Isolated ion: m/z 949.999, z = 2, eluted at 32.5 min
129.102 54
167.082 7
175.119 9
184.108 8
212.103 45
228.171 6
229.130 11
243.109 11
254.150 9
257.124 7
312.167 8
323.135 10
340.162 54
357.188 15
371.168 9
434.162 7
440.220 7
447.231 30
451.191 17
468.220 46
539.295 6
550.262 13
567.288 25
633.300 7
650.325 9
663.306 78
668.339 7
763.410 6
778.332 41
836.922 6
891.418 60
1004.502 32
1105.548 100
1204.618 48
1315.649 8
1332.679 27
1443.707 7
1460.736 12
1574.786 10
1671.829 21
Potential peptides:
- VKPNQQVTIIDSEGNTR - near certain
Modifications: none
Formula: C79H135N25O29
Share of listed intensity explained: 80%
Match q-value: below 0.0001
Species: Proteus mirabilis
Order not shown by the fragments: V1-K2, S12-E13, G14-T16
Assigned peaks: 175.119: y1, 184.108: int PN-CO, 212.103: int PN, 228.171: b2, 229.130: int QQ-CO, 243.109: int NQ, 257.124: int QQ, 340.162: int PNQ, 371.168: int NQQ, 447.231: y4, 468.220: int PNQQ, 567.288: int PNQQV, 663.306: y6, 668.339: int PNQQVT, 778.332: y7, 891.418: y8, 1004.502: y9, 1105.548: y10, 1204.618: y11, 1315.649: y12-NH3, 1332.679: y12, 1443.707: y13-NH3, 1460.736: y13, 1574.786: y14, 1671.829: y15

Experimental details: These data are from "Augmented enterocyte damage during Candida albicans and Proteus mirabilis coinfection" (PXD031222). Species in the dataset: Candida albicans and Proteus mirabilis HI4320. Peptides were produced with trypsin as the protease. Spectra from Q Exactive HF.